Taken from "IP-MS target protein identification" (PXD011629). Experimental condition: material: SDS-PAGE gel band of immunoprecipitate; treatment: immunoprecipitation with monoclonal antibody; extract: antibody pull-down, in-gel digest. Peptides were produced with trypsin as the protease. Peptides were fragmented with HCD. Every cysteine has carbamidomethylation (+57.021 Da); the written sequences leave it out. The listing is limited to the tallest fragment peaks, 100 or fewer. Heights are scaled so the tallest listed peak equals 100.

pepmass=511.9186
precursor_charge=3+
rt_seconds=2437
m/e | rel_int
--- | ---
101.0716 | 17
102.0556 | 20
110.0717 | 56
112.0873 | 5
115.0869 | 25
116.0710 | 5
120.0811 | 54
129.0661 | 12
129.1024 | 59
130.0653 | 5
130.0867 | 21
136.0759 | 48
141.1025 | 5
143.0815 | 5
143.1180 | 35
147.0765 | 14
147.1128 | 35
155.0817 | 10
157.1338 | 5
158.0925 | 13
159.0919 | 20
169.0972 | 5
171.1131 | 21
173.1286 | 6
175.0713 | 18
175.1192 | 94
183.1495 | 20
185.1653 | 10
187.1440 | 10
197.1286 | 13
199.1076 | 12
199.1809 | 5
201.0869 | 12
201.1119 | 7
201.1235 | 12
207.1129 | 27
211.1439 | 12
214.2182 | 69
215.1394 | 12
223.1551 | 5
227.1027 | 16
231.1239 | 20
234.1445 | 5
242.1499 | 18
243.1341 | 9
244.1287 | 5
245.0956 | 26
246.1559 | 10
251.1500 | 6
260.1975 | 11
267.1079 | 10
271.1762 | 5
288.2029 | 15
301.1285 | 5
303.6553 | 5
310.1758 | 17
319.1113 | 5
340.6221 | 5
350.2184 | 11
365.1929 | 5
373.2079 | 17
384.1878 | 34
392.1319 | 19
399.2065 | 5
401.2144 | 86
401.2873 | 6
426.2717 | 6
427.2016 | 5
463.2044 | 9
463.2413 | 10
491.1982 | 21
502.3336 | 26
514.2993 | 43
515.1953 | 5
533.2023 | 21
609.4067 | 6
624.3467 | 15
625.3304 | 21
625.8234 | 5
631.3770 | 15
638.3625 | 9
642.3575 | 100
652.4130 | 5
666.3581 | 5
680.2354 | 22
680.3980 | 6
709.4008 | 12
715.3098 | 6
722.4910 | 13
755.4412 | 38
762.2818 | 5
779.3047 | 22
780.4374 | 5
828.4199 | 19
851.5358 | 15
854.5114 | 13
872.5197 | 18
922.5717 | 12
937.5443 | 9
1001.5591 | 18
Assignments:
| m/z | ion |
|---|---|
| 175.1192 | y1 +R |
| 401.2144 | y3 +PE |
| 201.1119 | y3^2 |
| 514.2993 | y4 +L |
| 642.3575 | y5 +Q |
| 755.4412 | y6 +L |
| 854.5114 | y7 +V |
| 175.0713 | b2 +SS |
| 533.2023 | b5 +NPM[Oxidation] |
| 680.2354 | b6 +M[Oxidation] |
| 779.3047 | b7 +V |
| 158.0925 | y1-NH3 |
| 384.1878 | y3-NH3 |
| 624.3467 | y5-H2O |
| 625.3304 | y5-NH3 |
| 937.5443 | y8-CH4SO |
| 515.1953 | b5-H2O |
| 715.3098 | b7-CH4SO |
| 762.2818 | b7-NH3 |
| 147.0765 | a2 |
| 392.1319 | internal PM[Oxidation]M[Oxidation] |
| 491.1982 | internal PM[Oxidation]M[Oxidation]V |
| 101.0716 | immonium Q |
| 102.0556 | immonium E |
| 112.0873 | immonium R-NH3 |
Candidates:
* SSNPM[Oxidation]M[Oxidation]VLQLPER - 99%
Mods: oxidation on M5 and oxidation on M6 | Elemental formula: C63H108N18O22S2 | Monoisotopic mass: 1532.7327 Da | Precursor mass error: +0.8 ppm | Matched intensity: 38% | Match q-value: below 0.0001 | Protein: mRNA export factor RAE1 (RAE1, P78406) | Location: 160-172 | Species: Homo sapiens